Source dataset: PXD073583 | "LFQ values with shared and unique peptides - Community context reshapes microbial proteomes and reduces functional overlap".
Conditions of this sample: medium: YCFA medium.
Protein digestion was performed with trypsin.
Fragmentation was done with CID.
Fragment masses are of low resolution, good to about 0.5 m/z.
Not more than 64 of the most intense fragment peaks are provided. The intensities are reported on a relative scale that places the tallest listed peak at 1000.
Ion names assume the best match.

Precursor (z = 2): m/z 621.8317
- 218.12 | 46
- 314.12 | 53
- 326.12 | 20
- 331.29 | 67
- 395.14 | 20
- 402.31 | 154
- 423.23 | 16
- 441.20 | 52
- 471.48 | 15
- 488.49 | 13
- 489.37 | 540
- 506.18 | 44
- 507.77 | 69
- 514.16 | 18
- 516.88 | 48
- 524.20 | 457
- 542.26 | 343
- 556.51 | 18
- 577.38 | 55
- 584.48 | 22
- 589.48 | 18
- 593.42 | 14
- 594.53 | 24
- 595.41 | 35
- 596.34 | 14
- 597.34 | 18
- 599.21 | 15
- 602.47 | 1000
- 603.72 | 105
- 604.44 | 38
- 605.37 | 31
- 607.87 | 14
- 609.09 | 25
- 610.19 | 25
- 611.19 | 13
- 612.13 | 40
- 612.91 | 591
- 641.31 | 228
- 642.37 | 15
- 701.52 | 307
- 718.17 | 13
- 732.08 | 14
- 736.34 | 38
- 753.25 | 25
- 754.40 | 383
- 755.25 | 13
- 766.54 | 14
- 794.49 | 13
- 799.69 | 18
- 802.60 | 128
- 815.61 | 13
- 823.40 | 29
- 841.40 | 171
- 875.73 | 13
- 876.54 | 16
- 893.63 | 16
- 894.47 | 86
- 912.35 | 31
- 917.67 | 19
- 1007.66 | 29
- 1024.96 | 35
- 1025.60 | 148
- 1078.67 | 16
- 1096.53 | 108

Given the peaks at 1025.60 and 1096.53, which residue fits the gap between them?
gap=70.93; residue=alanine (A); residue mass=71.04

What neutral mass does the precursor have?
1241.649 Da, where the mass equals 2 times (m/z − 1.00728).

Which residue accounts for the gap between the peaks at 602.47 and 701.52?
The peaks are 99.05 apart, matching valine (V) with residue mass 99.07.

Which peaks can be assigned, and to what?
  218.12 y2 +AK
  331.29 y3 +L
  402.31 y4 +A
  489.37 y5 +S
  602.47 y6 +L
  701.52 y7 +V
  802.60 y8 +T
  516.88 y10^2 +DD
  326.12 b3 +(pyro)-QVD
  441.20 b4 +D
  542.26 b5 +T
  641.31 b6 +V
  754.40 b7 +L
  841.40 b8 +S
  912.35 b9 +A
  1025.60 b10 +L
  1096.53 b11 +A
  584.48 y6-18
  507.77 y10-18^2
  524.20 b5-18
  736.34 b7-18
  823.40 b8-18
  894.47 b9-18
  1007.66 b10-18
  612.91 p-18^2
  642.37 b6 M+1
  755.25 b7 M+1

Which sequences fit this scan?
(pyro)-QVDDTVLSALAK
Conf.: almost certain
Competing matches: n/a

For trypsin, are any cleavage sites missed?
Zero.

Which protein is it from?
Glucose-6-phosphate isomerase (pgi, A0A1M5WR47, Butyrivibrio fibrisolvens), residues 57 to 68.

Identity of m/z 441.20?
That's b4 at m/z 441.20, in other words the first 4 residues (QVDD), charge 1+.

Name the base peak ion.
The ion y6 accounts for m/z 602.47: the last 6 residues (LSALAK), charge 1+.